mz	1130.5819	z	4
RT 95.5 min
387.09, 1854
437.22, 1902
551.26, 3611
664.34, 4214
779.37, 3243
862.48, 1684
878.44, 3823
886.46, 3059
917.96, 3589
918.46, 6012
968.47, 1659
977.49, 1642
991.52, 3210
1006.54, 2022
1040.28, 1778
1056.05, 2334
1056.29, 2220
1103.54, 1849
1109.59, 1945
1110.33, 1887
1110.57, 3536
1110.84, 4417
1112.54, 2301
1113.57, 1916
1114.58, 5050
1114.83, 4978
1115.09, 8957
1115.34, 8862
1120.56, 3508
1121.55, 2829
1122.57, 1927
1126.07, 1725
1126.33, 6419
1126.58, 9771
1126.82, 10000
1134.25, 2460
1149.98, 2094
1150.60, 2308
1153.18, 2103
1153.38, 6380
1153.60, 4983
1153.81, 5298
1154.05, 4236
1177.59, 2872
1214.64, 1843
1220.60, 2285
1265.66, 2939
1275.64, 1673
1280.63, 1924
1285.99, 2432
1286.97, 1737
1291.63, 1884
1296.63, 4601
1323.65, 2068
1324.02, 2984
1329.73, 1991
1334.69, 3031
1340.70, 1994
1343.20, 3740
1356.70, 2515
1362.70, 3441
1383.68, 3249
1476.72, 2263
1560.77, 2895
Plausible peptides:
1) LGEHNIDVLEGNEQFINAAKIIT(fo)HPNFNGNTLDNDIM(ox)LIK (30%)
2) LGEHNIDVLEGNEQFINAAK(fo)IITHPNFNGNTLDNDIM(ox)LIK (10%)
Observed mass: 4518.298 Da
Assignments (first sequence): 437.22 = b4, 551.26 = b5, 664.34 = b6, 779.37 = b7, 862.48 = y7, 878.44 = b8, 917.96 = y16²⁺, 918.46 = y16²⁺+i, 977.49 = y8, 991.52 = b9, 1103.54 = b10-NH3, 1114.58 = precursor-CH4SO⁴⁺, 1114.83 = precursor-CH4SO⁴⁺+i, 1120.56 = b10, 1126.07 = precursor-H2O⁴⁺, 1126.33 = precursor-NH3⁴⁺, 1126.58 = precursor-NH3⁴⁺+i, 1126.82 = precursor-NH3⁴⁺+2i, 1153.60 = b21²⁺, 1177.59 = b11, 1265.66 = b23-H2O²⁺, 1285.99 = y34³⁺, 1291.63 = b12, 1334.69 = b24-NH3²⁺, 1343.20 = b24²⁺, 1362.70 = y12, 1476.72 = y13

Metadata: Sample organism: Homo sapiens. Sample conditions: strain: HEK293T; material: cells; genotype: overexpression of Flag-tagged human RIPK1; treatment: anti-Flag pull-down of Flag-RIPK1; extract: anti-Flag immunoprecipitate, in-gel tryptic digest. Enzyme used for proteolysis: trypsin. Spectra from Orbitrap Fusion, fragmentation method HCD.